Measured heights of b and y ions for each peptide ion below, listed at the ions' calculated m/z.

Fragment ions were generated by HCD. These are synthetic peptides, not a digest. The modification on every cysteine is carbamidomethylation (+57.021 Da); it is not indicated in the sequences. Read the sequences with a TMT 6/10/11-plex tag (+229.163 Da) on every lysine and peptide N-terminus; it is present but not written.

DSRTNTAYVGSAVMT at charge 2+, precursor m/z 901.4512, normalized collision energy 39
569.788 100% <b8²⁺>, 647.833 83% <b10²⁺>, 345.197 77% <b1>,
691.349 77% <b11²⁺>, 488.256 52% <b7²⁺>, 619.322 42% <b9²⁺>,
726.868 29% <b12²⁺>, 251.106 14% <y2>, 1138.569 14% <b8>,
975.506 12% <b7>, 776.402 9% <b13²⁺>, 432.229 5% <b2>,
588.330 5% <b3>, 1457.705 5% <y14>, 120.066 4% <y1>,
1294.659 4% <b10>, 1381.691 4% <b11>, 904.469 3% <b6>,
1452.728 3% <b12>, 803.421 2% <b5>, 841.922 2% <b14²⁺>

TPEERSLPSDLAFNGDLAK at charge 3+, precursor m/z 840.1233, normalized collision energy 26
671.346 100% <b10²⁺>, 979.987 36% <b16²⁺>, 560.397 29% <y3>,
1177.678 23% <y9>, 331.218 20% <b1>, 836.941 20% <b13²⁺>,
981.528 19% <y16²⁺>, 1094.576 18% <y18²⁺>, 763.407 17% <b12²⁺>,
376.276 15% <y1>, 732.445 15% <y5>, 893.962 14% <b14²⁺>,
447.313 13% <y2>, 557.313 12% <b3>, 846.488 12% <y6>,
727.888 10% <b11²⁺>, 993.557 7% <y7>, 675.424 6% <y4>,
1072.047 6% <b18²⁺>, 917.007 5% <y15²⁺>, 421.732 4% <b5²⁺>,
465.248 4% <b6²⁺>, 521.790 4% <b7²⁺>, 738.898 4% <y12²⁺>,
922.473 4% <b15²⁺>, 613.833 3% <b9²⁺>, 686.356 3% <b4>,
1036.529 3% <b17²⁺>, 1042.573 3% <b7>, 1064.594 3% <y8>

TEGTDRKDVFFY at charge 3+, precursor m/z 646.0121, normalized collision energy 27
602.340 100% <y7²⁺>, 623.861 66% <b7²⁺>, 889.458 63% <b6>,
733.357 56% <b5>, 738.888 46% <y10²⁺>, 804.443 31% <b10²⁺>,
681.375 29% <b8²⁺>, 460.260 20% <b2>, 803.409 20% <y11²⁺>,
329.150 19% <y2>, 877.978 12% <b11²⁺>, 182.081 10% <y1>

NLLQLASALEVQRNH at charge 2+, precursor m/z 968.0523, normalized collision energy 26
890.518 100% <b14²⁺>, 570.381 71% <b3>, 698.440 64% <b4>,
811.524 57% <b5>, 1053.544 57% <y9>, 457.297 50% <b2>,
653.348 50% <y5>, 882.561 50% <b6>, 1124.581 43% <y10>,
782.390 36% <y6>, 1237.665 36% <y11>, 1365.723 36% <y12>,
895.474 29% <y7>, 1478.807 29% <y13>, 156.077 21% <y1>,
426.221 21% <y3>, 833.496 21% <b13²⁺>, 1282.757 21% <b10>,
270.120 14% <y2>, 344.213 14% <b1>, 554.279 14% <y4>,
1040.630 14% <b8>

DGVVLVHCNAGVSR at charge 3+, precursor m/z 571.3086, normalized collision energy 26
450.709 100% <y8²⁺>, 763.352 84% <y7>, 812.508 81% <b6>,
713.440 80% <b5>, 900.410 56% <y8>, 600.355 51% <b4>,
475.287 42% <b7²⁺>, 603.321 35% <y6>, 555.302 25% <b8²⁺>,
500.243 23% <y9²⁺>, 418.241 12% <y4>, 489.278 12% <y5>,
501.287 12% <b3>, 647.842 12% <b10²⁺>, 612.324 11% <b9²⁺>,
725.887 10% <b12²⁺>, 175.119 9% <y1>, 999.479 9% <y9>,
556.785 8% <y10²⁺>, 676.353 7% <b11²⁺>, 769.403 6% <b13²⁺>,
262.151 4% <y2>, 684.364 4% <y13²⁺>, 345.197 3% <b1>,
382.179 3% <y7²⁺>, 361.219 2% <y3>, 606.319 2% <y11²⁺>,
949.567 2% <b7>, 1112.563 2% <y10>